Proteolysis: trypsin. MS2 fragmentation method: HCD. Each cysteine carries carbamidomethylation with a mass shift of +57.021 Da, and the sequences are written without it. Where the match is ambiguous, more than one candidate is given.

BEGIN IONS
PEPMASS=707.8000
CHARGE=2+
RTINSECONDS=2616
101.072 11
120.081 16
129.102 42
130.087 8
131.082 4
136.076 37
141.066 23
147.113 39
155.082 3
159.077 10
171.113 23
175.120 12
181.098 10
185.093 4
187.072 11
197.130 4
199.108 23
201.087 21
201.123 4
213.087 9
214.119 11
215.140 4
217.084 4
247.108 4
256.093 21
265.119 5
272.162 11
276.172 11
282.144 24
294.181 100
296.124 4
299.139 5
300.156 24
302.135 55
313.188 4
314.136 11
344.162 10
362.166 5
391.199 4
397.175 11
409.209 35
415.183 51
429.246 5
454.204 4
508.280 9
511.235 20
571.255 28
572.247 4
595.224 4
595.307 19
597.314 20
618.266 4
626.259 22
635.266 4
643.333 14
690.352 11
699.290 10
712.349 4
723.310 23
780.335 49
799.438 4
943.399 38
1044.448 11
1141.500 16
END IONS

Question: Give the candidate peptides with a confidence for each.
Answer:
1. GTDPTYGPN(+0.98)GCFK (confidence 99%)

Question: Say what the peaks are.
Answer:
- immonium F, 120.08
- y1-18, 129.10
- y1-17, 130.09
- a2, 131.08
- immonium Y, 136.08
- b2-18, 141.07
- y1, 147.11
- internal GP, 155.08
- b2, 159.08
- internal PT-28, 171.11
- internal PT-18, 181.10
- internal DP-28, 185.09
- internal PT, 199.11
- internal DP, 213.09
- internal TD, 217.08
- internal TY-18, 247.11
- b3-18, 256.09
- internal TY, 265.12
- y2-18, 276.17
- y2, 294.18
- internal TDP-18, 296.12
- internal TDP, 314.14
- y6^2, 362.17
- internal TDPT, 415.18
- y4, 511.24
- y10^2, 571.26
- y5, 626.26
- b6, 635.27
- prec-17^2, 699.29
- y6, 723.31
- y7, 780.34
- y8, 943.40
- y9, 1044.45
- y10, 1141.50

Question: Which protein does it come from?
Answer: Inhibitor of nuclear factor kappa-B kinase subunit beta (IKBKB, O14920), residues 289 to 301.